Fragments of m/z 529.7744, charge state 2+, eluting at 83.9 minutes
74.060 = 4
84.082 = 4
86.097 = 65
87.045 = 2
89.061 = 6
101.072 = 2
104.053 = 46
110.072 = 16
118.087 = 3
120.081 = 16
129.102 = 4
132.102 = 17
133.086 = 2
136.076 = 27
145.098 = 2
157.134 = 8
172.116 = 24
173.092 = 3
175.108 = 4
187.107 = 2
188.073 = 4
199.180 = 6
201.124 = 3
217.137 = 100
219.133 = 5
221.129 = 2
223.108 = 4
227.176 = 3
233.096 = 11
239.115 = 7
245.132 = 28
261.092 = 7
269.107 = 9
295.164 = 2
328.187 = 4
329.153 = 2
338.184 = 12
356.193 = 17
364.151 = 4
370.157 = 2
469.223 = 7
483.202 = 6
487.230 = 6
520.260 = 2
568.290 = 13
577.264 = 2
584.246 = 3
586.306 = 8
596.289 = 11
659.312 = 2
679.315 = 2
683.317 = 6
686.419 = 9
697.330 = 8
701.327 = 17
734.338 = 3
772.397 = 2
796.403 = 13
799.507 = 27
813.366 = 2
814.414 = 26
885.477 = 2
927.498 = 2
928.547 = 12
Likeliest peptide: MLLDVMHTV
Confidence in the match: near certain, 99%
Mods: none
Theoretical neutral mass: 1057.5300 Da
Explained intensity: 64%
Cleavages seen: 8 of 8
Protein match: Poly(A)-specific ribonuclease PARN (PARN, O95453)
Protein's organism: Homo sapiens
Precursor neutral mass: 1057.534 Da
Peaks accounted for:
74.060 = 4 [immonium T]
84.082 = 4 [unassigned]
86.097 = 65 [immonium L/I]
87.045 = 2 [unassigned]
89.061 = 6 [unassigned]
101.072 = 2 [unassigned]
104.053 = 46 [immonium M]
110.072 = 16 [immonium H]
118.087 = 3 [y1]
120.081 = 16 [unassigned]
129.102 = 4 [unassigned]
132.102 = 17 [unassigned]
133.086 = 2 [unassigned]
136.076 = 27 [unassigned]
145.098 = 2 [unassigned]
157.134 = 8 [unassigned]
172.116 = 24 [unassigned]
173.092 = 3 [unassigned]
175.108 = 4 [unassigned]
187.107 = 2 [unassigned]
188.073 = 4 [unassigned]
199.180 = 6 [internal LL-CO]
201.124 = 3 [y2-H2O]
217.137 = 100 [a2]
219.133 = 5 [y2]
221.129 = 2 [unassigned]
223.108 = 4 [unassigned]
227.176 = 3 [internal LL]
233.096 = 11 [unassigned]
239.115 = 7 [internal HT]
245.132 = 28 [b2]
261.092 = 7 [unassigned]
269.107 = 9 [internal MH]
295.164 = 2 [unassigned]
328.187 = 4 [internal LDV]
329.153 = 2 [unassigned]
338.184 = 12 [y3-H2O]
356.193 = 17 [y3]
364.151 = 4 [unassigned]
370.157 = 2 [internal MHT]
469.223 = 7 [y4-H2O]
483.202 = 6 [internal DVMH]
487.230 = 6 [y4]
520.260 = 2 [unassigned]
568.290 = 13 [y5-H2O]
577.264 = 2 [unassigned]
584.246 = 3 [unassigned]
586.306 = 8 [y5]
596.289 = 11 [unassigned]
659.312 = 2 [unassigned]
679.315 = 2 [unassigned]
683.317 = 6 [y6-H2O]
686.419 = 9 [unassigned]
697.330 = 8 [unassigned]
701.327 = 17 [y6]
734.338 = 3 [unassigned]
772.397 = 2 [unassigned]
796.403 = 13 [y7-H2O]
799.507 = 27 [unassigned]
813.366 = 2 [unassigned]
814.414 = 26 [y7]
885.477 = 2 [unassigned]
927.498 = 2 [y8]
928.547 = 12 [unassigned]

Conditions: The sample derives from Homo sapiens. Recorded for this sample: extract: MHC class I immunoprecipitated peptides. Peptides analyzed as is, no protease digest. Data were collected on orbitrap.